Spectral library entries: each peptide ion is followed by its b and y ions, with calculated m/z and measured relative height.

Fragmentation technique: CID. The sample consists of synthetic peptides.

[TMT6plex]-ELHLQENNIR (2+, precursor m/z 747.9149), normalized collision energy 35
[1023.533, 999] y8
[359.213, 749] b1
[886.474, 739] y7
[1136.617, 699] y9
[516.289, 679] y4
[609.356, 619] b3
[604.317, 609] b8++
[722.440, 609] b4
[472.297, 559] b2
[773.390, 549] y6
[979.541, 549] b6
[660.859, 420] b9++
[1320.711, 340] b9
[850.498, 300] b5
[645.331, 260] y5
[547.296, 130] b7++
[568.812, 120] y9++
[1207.627, 120] b8
[490.274, 90] b6++
[1093.584, 70] b7
[402.246, 60] y3
[288.203, 40] y2
[425.753, 40] b5++
[512.270, 40] y8++
[443.741, 30] y7++

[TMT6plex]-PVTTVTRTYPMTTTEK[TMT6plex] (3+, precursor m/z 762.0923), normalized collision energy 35
[1036.555, 999] y7
[929.993, 908] y14++
[376.276, 636] y1
[955.001, 605] b15++
[879.469, 545] y13++
[808.461, 484] y5
[707.414, 454] y4
[727.455, 454] b5
[979.527, 424] y15++
[606.366, 363] y3
[738.908, 333] b11++
[505.318, 303] y2
[828.503, 303] b6
[492.806, 272] b7++
[527.339, 242] b3
[426.291, 212] b2
[890.479, 212] b14++
[939.502, 212] y6
[543.329, 182] b8++
[628.387, 182] b4
[728.887, 182] y10++
[789.432, 182] b12++
[839.955, 182] b13++
[1199.618, 182] y8
[1248.715, 182] b9
[518.781, 151] y7++
[624.861, 151] b9++
[673.388, 151] b10++
[779.411, 151] y11++
[1300.666, 151] y9
[650.836, 121] y9++
[600.313, 91] y8++
[470.255, 61] y6++
[984.604, 61] b7
[1085.652, 61] b8

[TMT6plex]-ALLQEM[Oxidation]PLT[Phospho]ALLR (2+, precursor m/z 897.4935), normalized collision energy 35
[472.324, 999] y4
[784.477, 779] b5
[931.512, 649] b6
[863.475, 559] y7
[655.434, 380] b4
[766.422, 380] y6
[527.375, 320] b3
[414.291, 230] b2
[1141.649, 200] b8
[1010.510, 190] y8
[401.287, 170] y3
[301.207, 160] b1
[1619.868, 120] b12
[1506.784, 100] b11
[288.203, 80] y2
[1493.780, 80] y12
[653.338, 70] y5
[1380.696, 60] y11
[1139.553, 40] y9
[747.393, 30] y12++
[505.759, 20] y8++
[570.280, 20] y9++
[634.309, 20] y10++
[690.852, 20] y11++
[1267.612, 20] y10
[1393.700, 20] b10
[383.715, 10] y6++

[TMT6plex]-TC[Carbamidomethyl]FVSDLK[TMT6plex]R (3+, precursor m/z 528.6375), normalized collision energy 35
[323.234, 999] y3++
[939.444, 340] b6
[705.397, 240] b8++
[638.317, 120] b3
[491.249, 90] b2
[175.119, 80] y1
[627.347, 80] y8++
[737.385, 50] b4
[380.748, 40] y4++
[473.798, 30] y6++
[331.218, 20] b1
[547.332, 20] y7++
[645.461, 20] y3
[824.417, 20] b5
[266.692, 10] y2++
[847.520, 10] y5

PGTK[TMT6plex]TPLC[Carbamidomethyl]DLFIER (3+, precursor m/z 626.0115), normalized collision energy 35
[952.456, 999] y7
[581.800, 959] y9++
[1162.593, 899] y9
[600.318, 869] b9++
[677.398, 749] y5
[792.425, 549] y6
[714.435, 539] b5
[861.477, 500] y12++
[564.314, 480] y4
[889.987, 430] y13++
[613.387, 300] b4
[730.394, 250] b11++
[811.488, 250] b6
[851.458, 240] b13++
[357.721, 210] b5++
[542.805, 210] b8++
[1065.540, 200] y8
[307.197, 180] b4++
[656.860, 180] b10++
[417.246, 170] y3
[462.789, 170] b7++
[533.273, 170] y8++
[304.162, 130] y2
[406.247, 90] b6++
[476.731, 70] y7++
[786.937, 70] b12++
[1263.640, 70] y10
[256.129, 60] b3
[924.572, 60] b7
[632.324, 30] y10++
[396.716, 10] y6++

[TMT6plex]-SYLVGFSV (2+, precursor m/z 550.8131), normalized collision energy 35
[896.508, 999] b6
[692.418, 507] b4
[205.118, 354] y2
[508.277, 200] y5
[749.440, 200] b5
[409.208, 184] y4
[593.350, 154] b3
[480.266, 123] b2
[352.187, 46] y3
[983.540, 46] b7
[621.361, 31] y6

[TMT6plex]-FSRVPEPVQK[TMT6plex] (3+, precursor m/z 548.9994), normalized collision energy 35
[473.271, 999] b6++
[700.456, 589] y4
[504.334, 220] y2
[310.690, 140] b3++
[521.798, 130] b7++
[635.361, 110] b9++
[350.731, 90] y4++
[376.276, 90] y1
[603.403, 80] y3
[513.313, 60] y7++
[926.551, 60] y6
[377.239, 40] b1
[408.750, 40] b5++
[464.271, 40] b2
[945.536, 40] b6
[360.224, 30] b4++
[571.332, 30] b8++
[620.372, 20] b3
[719.440, 20] b4
[591.364, 10] y8++
[1025.619, 10] y7

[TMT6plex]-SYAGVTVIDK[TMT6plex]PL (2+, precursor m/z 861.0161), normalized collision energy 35
[746.942, 999] b10++
[1135.620, 899] b9
[586.413, 649] y3
[707.393, 250] b5
[1014.640, 210] y7
[814.524, 190] y5
[608.324, 180] b4
[808.440, 180] b6
[907.509, 160] b7
[1170.729, 150] y9
[551.303, 130] b3
[1020.593, 130] b8
[480.266, 120] b2
[701.440, 110] y4
[795.469, 80] b11++
[913.592, 80] y6
[1241.767, 70] y10
[317.202, 60] b1
[1404.830, 40] y11
[585.868, 30] y9++
[1113.708, 30] y8
[1492.878, 20] b10

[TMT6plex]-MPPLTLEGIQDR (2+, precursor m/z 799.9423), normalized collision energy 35
[1238.674, 999] y11
[361.211, 500] b1
[588.310, 239] y5
[1011.575, 163] b7
[1424.766, 141] b11
[1141.621, 98] y10
[769.448, 76] b5
[931.484, 76] y8
[571.314, 65] y10++
[717.353, 54] y6
[668.400, 43] b4
[1181.680, 43] b9
[830.437, 33] y7
[882.532, 33] b6
[1044.568, 33] y9
[458.263, 22] b2
[359.180, 11] y6++
[531.289, 11] y4
[1068.596, 11] b8
[1309.739, 11] b10